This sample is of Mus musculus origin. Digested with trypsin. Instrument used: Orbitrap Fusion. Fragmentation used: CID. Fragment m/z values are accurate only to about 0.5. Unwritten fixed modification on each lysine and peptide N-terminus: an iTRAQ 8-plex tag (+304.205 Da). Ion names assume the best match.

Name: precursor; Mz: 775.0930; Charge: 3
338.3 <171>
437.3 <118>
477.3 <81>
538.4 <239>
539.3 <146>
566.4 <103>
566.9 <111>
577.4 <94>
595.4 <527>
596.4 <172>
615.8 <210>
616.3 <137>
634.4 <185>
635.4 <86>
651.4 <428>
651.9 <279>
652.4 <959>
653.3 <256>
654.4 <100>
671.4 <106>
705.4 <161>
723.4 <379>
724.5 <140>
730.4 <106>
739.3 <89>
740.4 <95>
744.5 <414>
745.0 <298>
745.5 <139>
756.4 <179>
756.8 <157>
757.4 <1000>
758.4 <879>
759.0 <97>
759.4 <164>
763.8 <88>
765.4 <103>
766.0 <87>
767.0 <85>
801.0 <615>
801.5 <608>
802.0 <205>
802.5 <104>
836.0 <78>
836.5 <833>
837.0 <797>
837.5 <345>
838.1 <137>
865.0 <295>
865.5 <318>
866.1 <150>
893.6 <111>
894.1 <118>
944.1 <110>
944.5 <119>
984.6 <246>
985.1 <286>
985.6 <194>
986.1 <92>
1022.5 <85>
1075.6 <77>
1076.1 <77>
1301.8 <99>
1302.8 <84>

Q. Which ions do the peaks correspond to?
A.
m/z 338.3: y2
m/z 437.3: y3
m/z 538.4: y4
m/z 595.4: y5
m/z 652.4: y6
m/z 723.4: y7
m/z 836.5: y8
m/z 1022.5: y9
m/z 615.8: b9++
m/z 1301.8: b10
m/z 651.4: b10++
m/z 744.5: b11++
m/z 801.0: b12++
m/z 836.0: b13++
m/z 865.0: b14++
m/z 893.6: b15++
m/z 944.1: b16++
m/z 577.4: y5-H2O
m/z 634.4: y6-H2O
m/z 705.4: y7-H2O
m/z 984.6: b17-H2O++
m/z 596.4: y5 M+1
m/z 653.3: y6 M+1
m/z 724.5: y7 M+1
m/z 1302.8: b10 M+1

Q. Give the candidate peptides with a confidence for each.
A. {"EEGVVLEAVAWLAGGTVYR": 0.99}

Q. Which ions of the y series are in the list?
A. y2, y3, y4, y5, y6, y7, y8 and y9.

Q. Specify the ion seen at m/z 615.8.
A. The ion b9++ accounts for m/z 615.8: the first 9 residues (EEGVVLEAV), charge 2+.